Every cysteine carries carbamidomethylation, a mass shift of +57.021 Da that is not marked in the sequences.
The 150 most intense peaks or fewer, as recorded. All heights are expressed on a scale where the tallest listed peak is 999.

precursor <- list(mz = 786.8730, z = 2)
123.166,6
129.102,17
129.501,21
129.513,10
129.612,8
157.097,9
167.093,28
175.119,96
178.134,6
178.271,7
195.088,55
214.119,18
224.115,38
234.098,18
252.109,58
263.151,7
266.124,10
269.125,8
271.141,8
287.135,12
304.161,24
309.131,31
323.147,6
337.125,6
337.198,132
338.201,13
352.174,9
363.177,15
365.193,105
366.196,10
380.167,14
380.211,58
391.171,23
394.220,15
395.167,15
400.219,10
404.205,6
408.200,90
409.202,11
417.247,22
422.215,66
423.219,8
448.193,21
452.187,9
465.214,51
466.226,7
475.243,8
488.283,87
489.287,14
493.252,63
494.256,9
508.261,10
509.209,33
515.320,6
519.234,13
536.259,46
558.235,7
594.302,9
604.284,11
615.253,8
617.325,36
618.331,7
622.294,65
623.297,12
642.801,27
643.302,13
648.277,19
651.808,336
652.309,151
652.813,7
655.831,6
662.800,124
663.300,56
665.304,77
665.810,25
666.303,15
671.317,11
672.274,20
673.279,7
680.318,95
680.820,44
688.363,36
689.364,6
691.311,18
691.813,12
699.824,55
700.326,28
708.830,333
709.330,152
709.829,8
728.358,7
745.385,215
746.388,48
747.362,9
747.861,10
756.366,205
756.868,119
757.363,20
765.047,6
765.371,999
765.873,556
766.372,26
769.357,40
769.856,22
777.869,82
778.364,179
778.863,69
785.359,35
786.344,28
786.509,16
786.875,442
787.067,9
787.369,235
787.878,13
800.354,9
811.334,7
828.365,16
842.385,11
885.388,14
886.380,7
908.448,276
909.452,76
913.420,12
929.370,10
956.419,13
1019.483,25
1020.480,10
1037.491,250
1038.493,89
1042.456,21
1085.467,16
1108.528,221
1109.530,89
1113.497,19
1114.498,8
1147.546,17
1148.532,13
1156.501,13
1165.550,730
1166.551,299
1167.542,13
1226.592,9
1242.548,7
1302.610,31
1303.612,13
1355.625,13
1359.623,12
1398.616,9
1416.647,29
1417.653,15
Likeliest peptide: [+43.0058]-IGGHGAEYGAEALER - 0.85 / something else - 0.15
Modified residues: carbamylation on the N-terminus
Calculated mass: 1571.7328 Da
Mass error: -0.9 ppm
Explained intensity: 62%
Measured neutral mass: 1571.731 Da
Residues whose order the peaks leave open: none
Ions assigned:
y1: 175.119
y2: 304.161
y3: 417.247
y4: 488.283
y5: 617.325
y6: 688.363
y7: 745.385
y8: 908.448
y9: 1037.491
y10: 1108.528
y11: 1165.550
y12: 1302.610
y12²⁺: 651.808
y13: 1359.623
y13²⁺: 680.318
y14: 1416.647
y14²⁺: 708.830
b1: 157.097
b2: 214.119
b3: 271.141
b4: 408.200
b6: 536.259
b7: 665.304
b8: 828.365
b9: 885.388
b10: 956.419
b11: 1085.467
b12: 1156.501
b14²⁺: 699.824
y2-NH3: 287.135
y3-NH3: 400.219
y7-NH3: 728.358
y9-H2O: 1019.483
y11-H2O: 1147.546
y11-NH3: 1148.532
y12-H2O²⁺: 642.801
y13-H2O²⁺: 671.317
a1: 129.102
a6: 508.261
prec-H2O²⁺: 777.869
prec-NH3²⁺: 778.364
prec²⁺: 786.875
int GH-CO: 167.093
int GH: 195.088
int GGH: 252.109
int HGA: 266.124
int GGHG: 309.131
int GHGA: 323.147
int HGAE: 395.167
b4 13C: 409.202
y4 13C: 489.287
y5 13C: 618.331
y12-H2O²⁺ 13C: 643.302
y12²⁺ 13C: 652.309
y12²⁺ 13C2: 652.813
b7 13C: 666.303
y13²⁺ 13C: 680.820
y6 13C: 689.364
b14²⁺ 13C: 700.326
y14²⁺ 13C: 709.330
y14²⁺ 13C2: 709.829
y7 13C: 746.388
prec-NH3²⁺ 13C: 778.863
prec²⁺ 13C: 787.369
y8 13C: 909.452
y9-H2O 13C: 1020.480
y9 13C: 1038.493
y10 13C: 1109.530
y11 13C: 1166.551
y12 13C: 1303.612
y14 13C: 1417.653

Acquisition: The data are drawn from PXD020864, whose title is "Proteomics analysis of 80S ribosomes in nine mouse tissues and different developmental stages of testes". This sample is of Mus musculus origin. Experimental condition: material: kidney; time: adult; extract: 80S ribosome (monosome) proteins. The digestion used trypsin. MS/MS on Orbitrap Fusion Lumos, fragmentation by HCD.